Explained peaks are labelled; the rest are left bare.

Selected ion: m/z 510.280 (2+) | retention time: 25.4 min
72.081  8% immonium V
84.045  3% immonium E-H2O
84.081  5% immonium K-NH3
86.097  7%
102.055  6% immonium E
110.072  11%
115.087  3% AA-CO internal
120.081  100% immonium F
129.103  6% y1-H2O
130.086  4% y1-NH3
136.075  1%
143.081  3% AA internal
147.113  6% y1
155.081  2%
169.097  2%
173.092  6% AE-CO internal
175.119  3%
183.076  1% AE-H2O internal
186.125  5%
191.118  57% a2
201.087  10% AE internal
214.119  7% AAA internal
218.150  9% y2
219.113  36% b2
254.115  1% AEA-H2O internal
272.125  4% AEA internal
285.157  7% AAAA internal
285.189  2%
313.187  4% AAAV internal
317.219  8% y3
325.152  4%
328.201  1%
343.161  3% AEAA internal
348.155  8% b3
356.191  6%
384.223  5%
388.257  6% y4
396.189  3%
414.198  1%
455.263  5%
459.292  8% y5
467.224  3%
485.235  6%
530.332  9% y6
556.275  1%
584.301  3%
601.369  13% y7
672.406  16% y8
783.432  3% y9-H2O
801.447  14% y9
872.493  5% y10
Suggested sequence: FAEAAAAAVAK [99%]
Elemental formula: C46H74N12O14 | Bonds covered: 10 of 10 | Measured neutral mass: 1018.545 Da | Order taken from the database: none

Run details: Biological source: Microbacterium sp. The study examines the proteome of Microbacterium sp. HG3 exposed to 10 µM uranyl nitrate compared with unexposed control cultures. Samples were taken 30 min, 4 h and 24 h after exposure, and spectra were searched against a protein database derived from the strain's complete genome. Digest: trypsin. Mass spectrometer used: Q Exactive HF.